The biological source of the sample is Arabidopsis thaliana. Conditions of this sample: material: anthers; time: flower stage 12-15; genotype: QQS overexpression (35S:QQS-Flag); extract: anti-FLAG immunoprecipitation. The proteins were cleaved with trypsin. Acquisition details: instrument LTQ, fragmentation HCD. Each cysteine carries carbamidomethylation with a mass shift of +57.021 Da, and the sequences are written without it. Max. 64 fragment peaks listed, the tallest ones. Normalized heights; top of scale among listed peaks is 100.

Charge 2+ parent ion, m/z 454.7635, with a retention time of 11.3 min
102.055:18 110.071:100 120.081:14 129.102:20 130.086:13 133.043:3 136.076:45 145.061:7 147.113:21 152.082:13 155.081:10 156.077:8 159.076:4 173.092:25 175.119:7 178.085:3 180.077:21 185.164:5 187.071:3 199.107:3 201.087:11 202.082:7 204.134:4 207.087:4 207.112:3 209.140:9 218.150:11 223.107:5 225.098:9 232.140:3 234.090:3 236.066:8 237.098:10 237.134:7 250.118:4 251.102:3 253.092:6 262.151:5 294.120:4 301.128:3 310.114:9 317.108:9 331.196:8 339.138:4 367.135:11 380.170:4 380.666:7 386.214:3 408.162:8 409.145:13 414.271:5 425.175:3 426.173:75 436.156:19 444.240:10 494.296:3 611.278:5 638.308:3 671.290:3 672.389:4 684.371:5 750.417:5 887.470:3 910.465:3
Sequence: HVIEVPSK, 85%
Mods: none
Chemical formula: C41H69N11O12
Monoisotopic mass: 907.5127 Da
Matched intensity: 29%
Bond coverage: 3 of 7
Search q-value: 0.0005
Order not fixed by the main ion series: H1-V2, I3-V5, P6-S7
Labelled peaks: 102.06: imm E, 110.07: imm H, 129.10: y_1-18, 130.09: y_1-17, 147.11: y_1, 209.14: a_2, 237.13: b_2, 331.20: y_3, 672.39: y_6